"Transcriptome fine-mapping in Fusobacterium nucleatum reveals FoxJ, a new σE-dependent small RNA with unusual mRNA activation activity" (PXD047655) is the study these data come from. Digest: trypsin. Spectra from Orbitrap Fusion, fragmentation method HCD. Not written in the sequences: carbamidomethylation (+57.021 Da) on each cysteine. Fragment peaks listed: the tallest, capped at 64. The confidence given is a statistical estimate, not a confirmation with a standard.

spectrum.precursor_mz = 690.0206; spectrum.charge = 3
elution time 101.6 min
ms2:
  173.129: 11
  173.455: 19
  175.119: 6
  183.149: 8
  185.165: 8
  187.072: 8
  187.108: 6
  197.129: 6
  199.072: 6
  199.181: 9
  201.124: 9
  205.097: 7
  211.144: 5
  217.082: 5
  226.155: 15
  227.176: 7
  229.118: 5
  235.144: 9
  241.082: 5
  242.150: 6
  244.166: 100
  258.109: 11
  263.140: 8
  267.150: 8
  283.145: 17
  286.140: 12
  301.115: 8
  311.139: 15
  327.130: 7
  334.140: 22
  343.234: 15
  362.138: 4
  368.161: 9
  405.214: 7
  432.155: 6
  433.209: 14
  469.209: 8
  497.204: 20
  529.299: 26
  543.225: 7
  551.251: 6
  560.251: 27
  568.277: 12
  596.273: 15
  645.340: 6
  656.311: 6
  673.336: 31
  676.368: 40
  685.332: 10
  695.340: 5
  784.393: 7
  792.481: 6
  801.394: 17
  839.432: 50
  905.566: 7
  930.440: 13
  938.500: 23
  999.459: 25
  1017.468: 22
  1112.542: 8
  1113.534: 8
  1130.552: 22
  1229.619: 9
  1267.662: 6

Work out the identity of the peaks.
int(SL-CO) at 173.129 | int(GE) at 187.072 | int(VP) at 197.129 | int(ES-H2O) at 199.072 | int(SL) at 201.124 | int(FG) at 205.097 | int(ES) at 217.082 | y2-H2O at 226.155 | int(EV) at 229.118 | int(VY-CO) at 235.144 | int(IQ) at 242.150 | y2 at 244.166 | int(QE) at 258.109 | int(VY) at 263.140 | int(YF-CO) at 283.145 | int(GEV) at 286.140 | int(GNE) at 301.115 | int(YF) at 311.139 | int(FGE) at 334.140 | y3 at 343.234 | int(YFG) at 368.161 | int(MGNE) at 432.155 | int(FGEV) at 433.209 | int(YFGE) at 497.204 | y5 at 529.299 | b5-NH3 at 543.225 | b5 at 560.251 | a6 at 645.340 | b6-NH3 at 656.311 | b6 at 673.336 | y6 at 676.368 | b7 at 801.394 | y7 at 839.432 | b8 at 930.440 | y8 at 938.500 | b9-H2O at 999.459 | b9 at 1017.468 | b10-H2O at 1112.542 | b10-NH3 at 1113.534 | b10 at 1130.552 | b11 at 1229.619 | y11 at 1267.662

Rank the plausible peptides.
KMGNEIQESLVYFGEVPK 99%

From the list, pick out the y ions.
y2, y3, y5, y6, y7, y8 and y11.

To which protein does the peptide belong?
DNA-directed RNA polymerase subunit beta (rpoB, Q8RHI6), residues 108 to 125.